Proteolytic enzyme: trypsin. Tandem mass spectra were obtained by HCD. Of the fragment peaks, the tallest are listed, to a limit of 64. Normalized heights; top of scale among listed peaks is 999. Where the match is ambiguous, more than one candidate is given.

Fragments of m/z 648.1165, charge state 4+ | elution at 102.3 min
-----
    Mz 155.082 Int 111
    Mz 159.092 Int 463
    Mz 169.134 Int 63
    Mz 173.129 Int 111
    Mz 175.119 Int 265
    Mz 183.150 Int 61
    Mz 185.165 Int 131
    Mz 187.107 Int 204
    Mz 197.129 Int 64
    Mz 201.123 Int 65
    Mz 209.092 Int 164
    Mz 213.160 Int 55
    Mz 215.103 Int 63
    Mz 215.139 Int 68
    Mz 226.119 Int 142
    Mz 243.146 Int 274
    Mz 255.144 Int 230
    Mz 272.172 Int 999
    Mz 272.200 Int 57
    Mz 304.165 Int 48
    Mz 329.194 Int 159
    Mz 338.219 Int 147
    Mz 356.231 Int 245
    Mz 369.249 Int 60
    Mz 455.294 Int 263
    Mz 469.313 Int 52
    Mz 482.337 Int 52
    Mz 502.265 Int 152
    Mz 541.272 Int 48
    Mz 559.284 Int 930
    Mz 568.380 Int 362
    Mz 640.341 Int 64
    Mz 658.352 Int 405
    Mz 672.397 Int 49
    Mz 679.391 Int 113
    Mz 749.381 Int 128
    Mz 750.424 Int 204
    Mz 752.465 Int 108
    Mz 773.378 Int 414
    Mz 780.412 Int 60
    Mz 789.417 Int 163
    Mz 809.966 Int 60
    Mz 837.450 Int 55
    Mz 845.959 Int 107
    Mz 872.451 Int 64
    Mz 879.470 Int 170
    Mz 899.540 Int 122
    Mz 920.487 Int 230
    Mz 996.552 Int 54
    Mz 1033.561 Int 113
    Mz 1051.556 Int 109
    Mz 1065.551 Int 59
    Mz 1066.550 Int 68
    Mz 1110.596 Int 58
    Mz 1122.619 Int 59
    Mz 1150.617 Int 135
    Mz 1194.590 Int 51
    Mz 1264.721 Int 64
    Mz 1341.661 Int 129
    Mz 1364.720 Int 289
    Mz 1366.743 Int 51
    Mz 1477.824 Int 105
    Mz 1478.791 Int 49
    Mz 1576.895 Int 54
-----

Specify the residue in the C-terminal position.
R = arginine.

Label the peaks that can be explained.
175.12 -> y1 +R; 272.17 -> y2 +P; 502.27 -> y4 +TE; 559.28 -> y5 +G; 658.35 -> y6 +V; 773.38 -> y7 +D; 872.45 -> y8 +V; 789.42 -> y14(2+); 845.96 -> y15(2+) +I; 243.15 -> b2 +NK; 356.23 -> b3 +L; 455.29 -> b4 +V; 568.38 -> b5 +L; 752.47 -> b7 +PS; 899.54 -> b8 +F; 809.97 -> b14(2+); 255.14 -> y2-NH3; 541.27 -> y5-H2O; 640.34 -> y6-H2O; 780.41 -> y14-H2O(2+); 837.45 -> y15-NH3(2+); 226.12 -> b2-NH3; 338.22 -> b3-H2O; 173.13 -> int(IS-CO); 185.17 -> int(LV-CO); 187.11 -> int(VD-CO); 201.12 -> int(IS); 213.16 -> int(LV); 215.10 -> int(VD)

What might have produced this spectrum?
NKLVLPSFISSRIYVVDVGTEPR (secure, 99%)

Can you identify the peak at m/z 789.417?
The peak at m/z 789.417 is y14(2+): the last 14 residues (SSRIYVVDVGTEPR), charge 2+.

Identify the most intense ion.
Identity of m/z 272.172: y2 - the last 2 residues (PR), charge 1+.